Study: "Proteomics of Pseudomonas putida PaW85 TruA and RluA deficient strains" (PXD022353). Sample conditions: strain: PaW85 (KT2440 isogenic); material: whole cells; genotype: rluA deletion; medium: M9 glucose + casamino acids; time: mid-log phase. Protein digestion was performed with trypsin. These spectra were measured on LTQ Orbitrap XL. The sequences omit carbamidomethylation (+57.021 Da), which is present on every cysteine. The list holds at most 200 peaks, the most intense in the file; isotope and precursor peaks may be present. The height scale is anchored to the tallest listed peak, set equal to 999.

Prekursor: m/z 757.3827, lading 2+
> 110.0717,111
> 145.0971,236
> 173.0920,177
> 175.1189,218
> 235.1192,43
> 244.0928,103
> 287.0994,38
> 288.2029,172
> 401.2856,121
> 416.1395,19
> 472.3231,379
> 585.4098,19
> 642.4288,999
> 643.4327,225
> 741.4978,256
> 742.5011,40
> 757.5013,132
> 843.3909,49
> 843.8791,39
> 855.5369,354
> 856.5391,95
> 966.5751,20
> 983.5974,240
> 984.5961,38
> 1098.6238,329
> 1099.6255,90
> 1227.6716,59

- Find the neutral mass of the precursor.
  1512.751 Da, which is the difference m/z − 1.00728 multiplied by 2.

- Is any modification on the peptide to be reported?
  No, nothing to report.

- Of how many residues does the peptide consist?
  It contains 14 residues.

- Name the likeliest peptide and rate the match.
  GDNEDQNVGIALLR (prob. 99%)

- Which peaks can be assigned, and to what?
  - y1+, 175.1189
- internal NE, 244.0928
- b3+, 287.0994
- y2+, 288.2029
- y3+, 401.2856
- b4+, 416.1395
- y4+, 472.3231
- y5+, 585.4098
- y6+, 642.4288
- y6+ isotope, 643.4327
- y7+, 741.4978
- y7+ isotope, 742.5011
- y8+, 855.5369
- y8+ isotope, 856.5391
- y9-NH3+, 966.5751
- y9+, 983.5974
- y9+ isotope, 984.5961
- y10+, 1098.6238
- y10+ isotope, 1099.6255
- y11+, 1227.6716

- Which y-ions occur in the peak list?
  y1, y2, y3, y4, y5, y6, y7, y8, y9, y10 and y11.

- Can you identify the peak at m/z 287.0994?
  At m/z 287.0994: b3+, corresponding to the first 3 residues (GDN), charge 1+.

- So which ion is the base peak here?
  That peak, m/z 642.4288, is y6+: the last 6 residues (GIALLR), charge 1+.

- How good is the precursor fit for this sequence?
  Theoretical m/z = 757.3839, thus error = -1.6 ppm.